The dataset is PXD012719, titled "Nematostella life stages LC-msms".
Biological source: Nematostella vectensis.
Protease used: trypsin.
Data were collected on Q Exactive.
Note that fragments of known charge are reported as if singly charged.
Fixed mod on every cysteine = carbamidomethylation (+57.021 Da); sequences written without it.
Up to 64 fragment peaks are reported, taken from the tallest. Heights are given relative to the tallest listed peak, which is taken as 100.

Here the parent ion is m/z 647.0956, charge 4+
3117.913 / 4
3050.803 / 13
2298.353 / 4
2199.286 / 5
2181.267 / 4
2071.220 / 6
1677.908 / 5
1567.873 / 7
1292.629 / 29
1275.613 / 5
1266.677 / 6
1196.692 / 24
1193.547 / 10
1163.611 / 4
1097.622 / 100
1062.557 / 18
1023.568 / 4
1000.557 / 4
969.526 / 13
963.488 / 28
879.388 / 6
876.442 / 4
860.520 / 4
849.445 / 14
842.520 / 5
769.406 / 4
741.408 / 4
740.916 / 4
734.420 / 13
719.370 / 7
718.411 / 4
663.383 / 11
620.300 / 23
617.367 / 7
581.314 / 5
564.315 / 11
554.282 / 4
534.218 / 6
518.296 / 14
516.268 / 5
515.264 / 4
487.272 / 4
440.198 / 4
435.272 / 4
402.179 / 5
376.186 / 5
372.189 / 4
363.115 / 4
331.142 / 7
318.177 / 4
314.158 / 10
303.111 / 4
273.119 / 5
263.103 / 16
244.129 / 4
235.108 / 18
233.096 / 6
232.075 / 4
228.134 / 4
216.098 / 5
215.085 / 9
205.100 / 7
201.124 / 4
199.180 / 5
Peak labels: y10 1097.622, y11 1196.692, y14++ 740.916, y15 1567.873, b2 263.103, b3 376.186, y16-H2O 1677.908, a2 235.108, internal QSG 273.119, internal SGQV 372.189, internal WNT 402.179, internal IWNT 515.264
Likeliest peptide: DFIWNTLQSGQVVPGYGHAVLRK
Assignment confidence: 0.90
PTMs: none
Elemental formula: C119H181N33O32
Theoretical neutral mass: 2584.3550 Da
Mass error: -0.7 ppm
Intensity explained: 33%
Bond coverage: 6 of 22
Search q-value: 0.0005
Protein's organism: Nematostella vectensis
Precursor neutral mass: 2584.353 Da